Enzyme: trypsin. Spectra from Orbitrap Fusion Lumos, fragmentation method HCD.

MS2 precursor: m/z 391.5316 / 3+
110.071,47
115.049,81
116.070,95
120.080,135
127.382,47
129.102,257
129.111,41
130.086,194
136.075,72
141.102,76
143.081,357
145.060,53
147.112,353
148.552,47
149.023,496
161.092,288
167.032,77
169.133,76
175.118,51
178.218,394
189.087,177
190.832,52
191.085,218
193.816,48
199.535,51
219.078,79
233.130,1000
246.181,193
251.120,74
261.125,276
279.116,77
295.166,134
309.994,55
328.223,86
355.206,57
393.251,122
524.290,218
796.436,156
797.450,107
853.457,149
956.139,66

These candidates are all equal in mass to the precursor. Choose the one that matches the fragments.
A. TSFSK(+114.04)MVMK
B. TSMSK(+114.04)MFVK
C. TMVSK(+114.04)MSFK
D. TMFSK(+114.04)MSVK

TSMSK(+114.04)MFVK, listed as B. How many b and y ions does each candidate match? 2 for A, 6 for B, 1 for C and 2 for D.

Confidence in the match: near certain
Ions assigned: 147.11 = y1 | 246.18 = y2 | 393.25 = y3 | 524.29 = y4 | 853.46 = y6 | 189.09 = b2 | 129.10 = y1-H2O | 130.09 = y1-NH3 | 161.09 = a2 | 120.08 = immonium F